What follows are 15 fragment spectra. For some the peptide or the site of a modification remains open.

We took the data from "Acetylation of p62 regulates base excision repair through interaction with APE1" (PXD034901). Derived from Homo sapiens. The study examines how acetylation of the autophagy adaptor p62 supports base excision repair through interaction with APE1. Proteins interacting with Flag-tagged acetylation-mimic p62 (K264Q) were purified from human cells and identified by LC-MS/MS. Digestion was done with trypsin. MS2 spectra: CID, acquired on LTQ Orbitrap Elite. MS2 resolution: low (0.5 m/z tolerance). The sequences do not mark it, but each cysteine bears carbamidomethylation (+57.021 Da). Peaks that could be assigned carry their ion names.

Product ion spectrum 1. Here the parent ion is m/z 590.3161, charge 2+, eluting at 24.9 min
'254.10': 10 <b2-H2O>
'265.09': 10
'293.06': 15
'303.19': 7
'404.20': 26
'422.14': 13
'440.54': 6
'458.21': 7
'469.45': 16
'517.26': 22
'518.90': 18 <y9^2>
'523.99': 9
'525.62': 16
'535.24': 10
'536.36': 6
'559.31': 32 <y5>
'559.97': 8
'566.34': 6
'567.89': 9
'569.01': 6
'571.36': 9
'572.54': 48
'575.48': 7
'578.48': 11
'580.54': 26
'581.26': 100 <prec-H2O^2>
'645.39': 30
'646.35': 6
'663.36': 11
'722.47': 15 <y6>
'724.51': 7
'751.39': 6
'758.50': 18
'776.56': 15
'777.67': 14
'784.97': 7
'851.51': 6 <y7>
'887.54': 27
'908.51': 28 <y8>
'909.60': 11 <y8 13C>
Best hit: [+27.9949]-DKGEYTLVVK
Certainty: very likely
Competing matches: none

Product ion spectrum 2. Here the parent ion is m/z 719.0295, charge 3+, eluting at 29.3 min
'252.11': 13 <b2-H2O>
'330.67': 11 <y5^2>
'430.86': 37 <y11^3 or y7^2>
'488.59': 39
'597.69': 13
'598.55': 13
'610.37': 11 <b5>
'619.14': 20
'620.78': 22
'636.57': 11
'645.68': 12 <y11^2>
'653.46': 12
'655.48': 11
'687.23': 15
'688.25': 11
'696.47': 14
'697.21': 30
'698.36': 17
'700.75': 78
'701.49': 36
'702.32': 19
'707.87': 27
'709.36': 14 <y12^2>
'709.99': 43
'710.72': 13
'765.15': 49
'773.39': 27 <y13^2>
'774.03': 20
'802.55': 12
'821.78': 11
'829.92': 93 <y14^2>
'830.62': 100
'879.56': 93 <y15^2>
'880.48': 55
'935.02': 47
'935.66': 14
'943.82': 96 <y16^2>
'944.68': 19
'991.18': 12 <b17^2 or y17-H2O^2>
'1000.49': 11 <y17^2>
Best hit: [+27.9949]-KIQVLQQQADDAEERAER
Certainty: very likely
Competing matches: none

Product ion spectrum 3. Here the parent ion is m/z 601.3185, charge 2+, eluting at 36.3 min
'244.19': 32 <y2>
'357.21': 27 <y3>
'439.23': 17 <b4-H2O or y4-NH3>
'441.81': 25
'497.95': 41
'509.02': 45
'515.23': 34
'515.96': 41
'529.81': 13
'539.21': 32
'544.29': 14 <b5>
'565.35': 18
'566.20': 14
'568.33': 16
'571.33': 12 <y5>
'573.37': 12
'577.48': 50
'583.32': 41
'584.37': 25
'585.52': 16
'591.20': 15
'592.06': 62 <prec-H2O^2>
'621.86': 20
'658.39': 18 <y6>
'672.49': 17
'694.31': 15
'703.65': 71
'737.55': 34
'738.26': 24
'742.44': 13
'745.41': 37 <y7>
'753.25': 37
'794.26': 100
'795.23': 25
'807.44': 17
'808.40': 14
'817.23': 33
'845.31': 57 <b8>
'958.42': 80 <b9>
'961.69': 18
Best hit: [+27.9949]-LVSESSDVLPK
Certainty: very likely
Competing matches: none

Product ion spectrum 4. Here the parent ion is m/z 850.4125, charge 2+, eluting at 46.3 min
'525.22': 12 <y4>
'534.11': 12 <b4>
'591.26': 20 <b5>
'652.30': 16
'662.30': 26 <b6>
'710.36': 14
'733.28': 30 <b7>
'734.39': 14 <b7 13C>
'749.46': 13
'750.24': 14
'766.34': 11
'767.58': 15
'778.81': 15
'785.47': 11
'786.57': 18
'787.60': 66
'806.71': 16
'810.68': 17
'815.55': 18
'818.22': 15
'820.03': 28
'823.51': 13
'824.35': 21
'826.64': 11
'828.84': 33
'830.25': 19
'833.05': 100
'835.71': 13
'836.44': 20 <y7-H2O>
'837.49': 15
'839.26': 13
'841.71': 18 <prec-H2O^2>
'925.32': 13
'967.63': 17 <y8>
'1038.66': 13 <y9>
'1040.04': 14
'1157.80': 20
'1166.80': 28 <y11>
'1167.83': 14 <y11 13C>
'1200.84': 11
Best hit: [+27.9949]-NYDIGAALDTIQYSK
Certainty: toss-up
Competing matches: none

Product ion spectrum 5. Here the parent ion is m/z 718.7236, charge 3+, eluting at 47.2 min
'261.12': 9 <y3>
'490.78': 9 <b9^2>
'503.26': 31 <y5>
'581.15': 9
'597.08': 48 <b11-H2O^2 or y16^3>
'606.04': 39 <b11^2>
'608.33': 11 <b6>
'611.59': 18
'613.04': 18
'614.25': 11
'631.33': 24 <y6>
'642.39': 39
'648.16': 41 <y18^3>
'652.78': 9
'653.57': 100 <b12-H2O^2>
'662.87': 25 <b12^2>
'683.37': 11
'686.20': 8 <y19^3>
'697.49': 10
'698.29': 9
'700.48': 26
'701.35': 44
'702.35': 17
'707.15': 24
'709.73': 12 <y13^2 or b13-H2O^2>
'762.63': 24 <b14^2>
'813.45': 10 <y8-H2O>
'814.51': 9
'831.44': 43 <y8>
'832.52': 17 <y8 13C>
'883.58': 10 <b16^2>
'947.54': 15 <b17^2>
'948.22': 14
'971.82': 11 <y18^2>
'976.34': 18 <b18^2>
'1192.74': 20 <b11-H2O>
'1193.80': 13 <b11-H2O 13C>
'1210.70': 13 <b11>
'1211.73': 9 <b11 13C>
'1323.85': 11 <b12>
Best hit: [+27.9949]-ALPGQLKPFETLLSQNQGGK
Certainty: likely
Competing matches: none

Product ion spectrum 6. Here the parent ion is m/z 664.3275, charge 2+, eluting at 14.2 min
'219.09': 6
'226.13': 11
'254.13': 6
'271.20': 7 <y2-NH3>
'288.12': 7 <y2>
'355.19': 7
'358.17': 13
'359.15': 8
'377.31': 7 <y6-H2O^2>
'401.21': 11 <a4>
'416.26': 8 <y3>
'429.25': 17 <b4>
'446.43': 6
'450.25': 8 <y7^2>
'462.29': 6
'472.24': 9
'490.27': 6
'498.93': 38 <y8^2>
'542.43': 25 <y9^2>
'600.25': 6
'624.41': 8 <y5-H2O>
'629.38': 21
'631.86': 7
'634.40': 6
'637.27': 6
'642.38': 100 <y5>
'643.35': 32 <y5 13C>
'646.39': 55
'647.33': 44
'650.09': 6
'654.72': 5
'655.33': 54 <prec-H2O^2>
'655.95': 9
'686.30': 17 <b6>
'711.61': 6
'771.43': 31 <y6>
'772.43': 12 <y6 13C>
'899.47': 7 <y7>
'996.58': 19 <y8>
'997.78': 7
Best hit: [+27.9949]-SESPKEPEQLR
Certainty: very likely
Competing matches: none

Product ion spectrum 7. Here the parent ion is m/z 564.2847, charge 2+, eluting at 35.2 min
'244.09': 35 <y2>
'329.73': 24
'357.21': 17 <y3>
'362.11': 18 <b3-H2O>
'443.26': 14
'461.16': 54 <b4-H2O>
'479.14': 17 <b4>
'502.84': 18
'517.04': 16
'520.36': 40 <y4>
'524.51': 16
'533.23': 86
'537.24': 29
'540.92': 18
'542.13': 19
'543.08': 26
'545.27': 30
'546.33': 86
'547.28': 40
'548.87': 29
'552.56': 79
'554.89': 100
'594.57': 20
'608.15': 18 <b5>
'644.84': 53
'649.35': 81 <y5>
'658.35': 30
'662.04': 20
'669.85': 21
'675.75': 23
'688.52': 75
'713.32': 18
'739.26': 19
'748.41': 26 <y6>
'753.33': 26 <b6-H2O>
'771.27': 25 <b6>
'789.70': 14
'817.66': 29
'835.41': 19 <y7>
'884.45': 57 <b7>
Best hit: [+27.9949]-TYSVEYLPK
Certainty: very likely
Competing matches: none

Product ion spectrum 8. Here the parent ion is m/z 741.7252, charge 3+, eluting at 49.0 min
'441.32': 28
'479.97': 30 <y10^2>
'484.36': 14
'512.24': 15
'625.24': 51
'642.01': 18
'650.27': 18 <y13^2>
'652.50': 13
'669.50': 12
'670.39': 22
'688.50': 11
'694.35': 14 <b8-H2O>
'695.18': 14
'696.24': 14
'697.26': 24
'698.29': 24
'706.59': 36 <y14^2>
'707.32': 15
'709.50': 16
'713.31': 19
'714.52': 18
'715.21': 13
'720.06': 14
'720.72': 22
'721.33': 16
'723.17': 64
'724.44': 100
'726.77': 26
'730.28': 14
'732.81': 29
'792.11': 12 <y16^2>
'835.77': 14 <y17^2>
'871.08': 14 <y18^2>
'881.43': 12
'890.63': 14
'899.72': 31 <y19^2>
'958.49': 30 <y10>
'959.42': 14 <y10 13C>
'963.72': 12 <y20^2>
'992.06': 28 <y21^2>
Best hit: [+27.9949]-LVGQGASAVLLDLPNSGGEAQAK
Certainty: long shot
Competing matches: none

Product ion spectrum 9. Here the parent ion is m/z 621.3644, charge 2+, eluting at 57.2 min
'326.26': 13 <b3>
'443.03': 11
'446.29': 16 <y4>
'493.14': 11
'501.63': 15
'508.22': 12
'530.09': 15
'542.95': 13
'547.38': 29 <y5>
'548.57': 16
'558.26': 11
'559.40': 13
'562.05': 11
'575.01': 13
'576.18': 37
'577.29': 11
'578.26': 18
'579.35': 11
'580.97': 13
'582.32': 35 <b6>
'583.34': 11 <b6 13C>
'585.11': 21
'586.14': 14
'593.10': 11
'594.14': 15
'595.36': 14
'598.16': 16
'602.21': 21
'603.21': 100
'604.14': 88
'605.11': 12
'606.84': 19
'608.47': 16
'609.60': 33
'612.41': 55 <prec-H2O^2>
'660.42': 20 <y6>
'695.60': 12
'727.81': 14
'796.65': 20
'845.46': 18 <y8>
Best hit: [+27.9949]-ALLANALTSALR
Certainty: toss-up
Competing matches: none

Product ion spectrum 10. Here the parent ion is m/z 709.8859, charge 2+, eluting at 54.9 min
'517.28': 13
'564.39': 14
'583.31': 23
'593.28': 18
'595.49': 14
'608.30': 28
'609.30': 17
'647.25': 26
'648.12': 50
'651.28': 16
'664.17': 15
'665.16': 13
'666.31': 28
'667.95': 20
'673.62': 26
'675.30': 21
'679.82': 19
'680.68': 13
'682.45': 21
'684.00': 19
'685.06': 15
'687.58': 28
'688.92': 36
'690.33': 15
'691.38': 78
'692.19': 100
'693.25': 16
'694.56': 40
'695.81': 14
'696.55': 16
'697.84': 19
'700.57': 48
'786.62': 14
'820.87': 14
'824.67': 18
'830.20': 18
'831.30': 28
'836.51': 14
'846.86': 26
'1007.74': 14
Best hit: no peptide assigned

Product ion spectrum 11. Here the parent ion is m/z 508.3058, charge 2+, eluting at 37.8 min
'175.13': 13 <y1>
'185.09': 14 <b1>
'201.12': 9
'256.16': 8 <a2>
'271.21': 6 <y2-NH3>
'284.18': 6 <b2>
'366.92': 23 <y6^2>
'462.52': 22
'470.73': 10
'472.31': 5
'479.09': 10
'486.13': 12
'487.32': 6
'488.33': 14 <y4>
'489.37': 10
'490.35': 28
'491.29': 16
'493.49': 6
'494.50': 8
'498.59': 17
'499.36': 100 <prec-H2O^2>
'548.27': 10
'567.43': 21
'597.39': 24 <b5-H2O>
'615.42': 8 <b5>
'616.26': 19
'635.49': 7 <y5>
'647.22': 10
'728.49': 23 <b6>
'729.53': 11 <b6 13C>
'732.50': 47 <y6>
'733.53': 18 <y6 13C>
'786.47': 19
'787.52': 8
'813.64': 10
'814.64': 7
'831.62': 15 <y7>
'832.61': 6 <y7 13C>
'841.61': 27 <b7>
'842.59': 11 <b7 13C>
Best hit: [+27.9949]-RVPFSLLR
Certainty: very likely
Competing matches: none

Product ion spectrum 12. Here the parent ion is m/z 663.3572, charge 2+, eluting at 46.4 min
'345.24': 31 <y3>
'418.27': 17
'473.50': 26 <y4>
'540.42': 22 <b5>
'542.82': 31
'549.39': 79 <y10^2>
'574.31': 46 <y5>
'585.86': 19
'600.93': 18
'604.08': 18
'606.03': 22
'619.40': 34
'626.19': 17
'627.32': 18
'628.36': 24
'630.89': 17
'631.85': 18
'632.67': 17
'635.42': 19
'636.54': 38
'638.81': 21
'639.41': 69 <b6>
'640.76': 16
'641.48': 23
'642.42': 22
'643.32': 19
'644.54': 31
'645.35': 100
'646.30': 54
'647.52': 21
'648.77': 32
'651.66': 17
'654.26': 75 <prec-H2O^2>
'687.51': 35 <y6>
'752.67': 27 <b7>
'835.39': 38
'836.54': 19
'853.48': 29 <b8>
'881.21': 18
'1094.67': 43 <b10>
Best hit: [+27.9949]-EAPVDVLTQIGR
Certainty: very likely
Competing matches: none

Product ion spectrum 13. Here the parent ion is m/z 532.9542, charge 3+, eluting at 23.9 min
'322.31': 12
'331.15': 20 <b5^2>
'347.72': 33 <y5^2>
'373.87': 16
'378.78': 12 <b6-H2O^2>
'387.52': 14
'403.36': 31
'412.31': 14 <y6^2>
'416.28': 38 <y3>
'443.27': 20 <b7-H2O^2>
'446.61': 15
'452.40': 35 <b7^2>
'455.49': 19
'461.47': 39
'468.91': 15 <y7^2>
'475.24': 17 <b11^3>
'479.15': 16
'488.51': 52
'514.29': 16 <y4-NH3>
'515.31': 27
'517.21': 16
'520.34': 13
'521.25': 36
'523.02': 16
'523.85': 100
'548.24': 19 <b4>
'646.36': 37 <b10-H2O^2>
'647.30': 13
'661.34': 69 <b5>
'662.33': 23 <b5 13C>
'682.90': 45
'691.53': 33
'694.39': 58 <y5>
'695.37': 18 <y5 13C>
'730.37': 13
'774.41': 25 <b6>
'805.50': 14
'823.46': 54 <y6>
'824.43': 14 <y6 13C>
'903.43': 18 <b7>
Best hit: [+27.9949]-HRPELIEYDKLR
Certainty: toss-up
Competing matches: none

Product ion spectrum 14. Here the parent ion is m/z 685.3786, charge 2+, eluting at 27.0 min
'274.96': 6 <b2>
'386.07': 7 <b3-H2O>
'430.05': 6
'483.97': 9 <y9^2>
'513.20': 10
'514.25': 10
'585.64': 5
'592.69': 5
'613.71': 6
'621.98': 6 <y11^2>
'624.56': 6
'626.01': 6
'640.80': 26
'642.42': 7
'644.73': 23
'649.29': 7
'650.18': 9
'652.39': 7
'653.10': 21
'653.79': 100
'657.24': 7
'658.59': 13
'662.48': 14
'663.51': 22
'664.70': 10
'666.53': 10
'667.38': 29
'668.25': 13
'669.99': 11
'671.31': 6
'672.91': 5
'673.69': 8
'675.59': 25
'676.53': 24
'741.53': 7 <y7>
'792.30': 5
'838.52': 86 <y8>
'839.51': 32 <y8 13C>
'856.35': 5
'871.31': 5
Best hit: [+27.9949]-VM[+15.9949]EKPSPLLVGR
Certainty: long shot
Competing matches: none

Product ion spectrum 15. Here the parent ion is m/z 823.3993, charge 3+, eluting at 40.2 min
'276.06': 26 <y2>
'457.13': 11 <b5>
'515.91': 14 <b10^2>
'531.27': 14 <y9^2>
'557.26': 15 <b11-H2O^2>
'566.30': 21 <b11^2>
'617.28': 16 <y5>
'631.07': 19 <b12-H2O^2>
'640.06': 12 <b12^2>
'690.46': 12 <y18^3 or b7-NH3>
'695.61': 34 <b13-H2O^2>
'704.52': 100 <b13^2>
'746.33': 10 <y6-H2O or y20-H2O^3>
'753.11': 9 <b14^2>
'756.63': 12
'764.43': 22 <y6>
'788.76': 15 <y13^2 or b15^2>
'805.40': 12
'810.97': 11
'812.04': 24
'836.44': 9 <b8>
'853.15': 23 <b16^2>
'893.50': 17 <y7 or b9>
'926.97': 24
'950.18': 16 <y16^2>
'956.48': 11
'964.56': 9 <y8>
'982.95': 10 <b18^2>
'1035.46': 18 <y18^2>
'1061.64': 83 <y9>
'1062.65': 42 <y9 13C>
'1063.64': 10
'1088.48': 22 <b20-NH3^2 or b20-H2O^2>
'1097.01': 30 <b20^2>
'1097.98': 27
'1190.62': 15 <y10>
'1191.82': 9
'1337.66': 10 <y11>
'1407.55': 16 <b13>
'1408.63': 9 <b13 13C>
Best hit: [+27.9949]-VSGQGLHEGHTFEPAEFIIDTR
Certainty: very likely
Competing matches: none